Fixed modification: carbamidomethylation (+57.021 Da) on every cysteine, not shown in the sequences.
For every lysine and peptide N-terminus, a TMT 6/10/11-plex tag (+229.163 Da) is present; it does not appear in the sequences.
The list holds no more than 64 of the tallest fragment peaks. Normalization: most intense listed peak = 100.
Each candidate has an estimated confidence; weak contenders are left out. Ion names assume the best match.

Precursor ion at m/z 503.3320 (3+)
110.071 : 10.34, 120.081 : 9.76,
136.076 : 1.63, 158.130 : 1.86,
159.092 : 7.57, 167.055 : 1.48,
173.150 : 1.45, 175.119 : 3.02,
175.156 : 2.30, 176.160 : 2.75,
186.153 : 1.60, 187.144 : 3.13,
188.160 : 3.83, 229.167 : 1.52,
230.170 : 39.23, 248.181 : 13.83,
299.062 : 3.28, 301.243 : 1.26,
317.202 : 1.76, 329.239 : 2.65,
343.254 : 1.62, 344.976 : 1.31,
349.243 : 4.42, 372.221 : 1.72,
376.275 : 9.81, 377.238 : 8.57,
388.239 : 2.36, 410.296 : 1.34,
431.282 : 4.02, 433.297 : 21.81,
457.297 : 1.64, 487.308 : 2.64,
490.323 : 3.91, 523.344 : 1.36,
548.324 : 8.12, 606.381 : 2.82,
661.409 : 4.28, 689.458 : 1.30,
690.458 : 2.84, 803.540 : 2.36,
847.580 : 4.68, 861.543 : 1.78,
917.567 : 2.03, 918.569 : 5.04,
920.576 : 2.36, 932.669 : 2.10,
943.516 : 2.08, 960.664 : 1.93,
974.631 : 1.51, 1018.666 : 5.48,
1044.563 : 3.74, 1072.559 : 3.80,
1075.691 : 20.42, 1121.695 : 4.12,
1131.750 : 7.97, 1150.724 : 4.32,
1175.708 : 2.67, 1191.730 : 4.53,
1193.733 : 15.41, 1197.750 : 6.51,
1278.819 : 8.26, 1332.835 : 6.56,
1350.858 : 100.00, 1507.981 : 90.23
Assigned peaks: {"imm. F": 120.081, "tag ion": 230.170, "a1": 349.243, "y1": 376.275, "b1": 377.238, "y2": 433.297, "b2": 490.323, "y3": 548.324, "y4": 661.409, "b3": 847.580, "a4": 932.669, "b4": 960.664, "y5": 1018.666, "b5": 1075.691, "y6": 1131.750, "precursor": 1507.981}
Rank 1: FIKIDGK
Conf.: toss-up
Alternative assignments: FLKIDGK (toss-up)
Leucine and isoleucine cannot be told apart here.

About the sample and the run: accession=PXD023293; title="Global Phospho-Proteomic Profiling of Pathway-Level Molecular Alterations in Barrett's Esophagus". The biological source of the sample is Homo sapiens. Sample details: material: esophageal biopsy; multiplexed: Barrett's esophagus, paired adjacent normal and non-Barrett's control biopsies. Proteins were subjected to digestion with trypsin. The experiment used Q Exactive HF-X as its mass spectrometer. Fragments with a clear isotope pattern were recalculated as singly charged ions.